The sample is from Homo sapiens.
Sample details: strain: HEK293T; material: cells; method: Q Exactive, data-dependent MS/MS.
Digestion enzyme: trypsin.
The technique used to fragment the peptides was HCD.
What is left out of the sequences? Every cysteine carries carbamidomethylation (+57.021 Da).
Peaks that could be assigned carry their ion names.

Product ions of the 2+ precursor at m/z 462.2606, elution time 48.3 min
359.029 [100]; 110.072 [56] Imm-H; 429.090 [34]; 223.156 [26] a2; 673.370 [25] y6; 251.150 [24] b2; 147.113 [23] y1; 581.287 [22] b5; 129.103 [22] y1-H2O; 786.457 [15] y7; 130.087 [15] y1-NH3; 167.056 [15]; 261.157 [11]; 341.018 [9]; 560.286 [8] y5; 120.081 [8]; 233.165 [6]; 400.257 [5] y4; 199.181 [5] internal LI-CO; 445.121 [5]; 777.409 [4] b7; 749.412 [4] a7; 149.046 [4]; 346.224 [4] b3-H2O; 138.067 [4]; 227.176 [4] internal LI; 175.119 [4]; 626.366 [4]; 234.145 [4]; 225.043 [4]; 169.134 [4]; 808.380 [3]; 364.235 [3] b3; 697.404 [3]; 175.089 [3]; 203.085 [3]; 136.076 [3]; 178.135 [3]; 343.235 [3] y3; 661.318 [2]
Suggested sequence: HLICGPVK
P(correct): 99%
Close rivals: none in contention
Modified residues: only the fixed ones; Formula: C41H70N12O10S; Share of listed intensity explained: 53%; Backbone bonds with an ion: 6 of 7; Protein: DALR anticodon-binding domain-containing protein 3 (DALRD3, Q5D0E6); Position in protein: 311-318; Order not shown by the fragments: P6-V7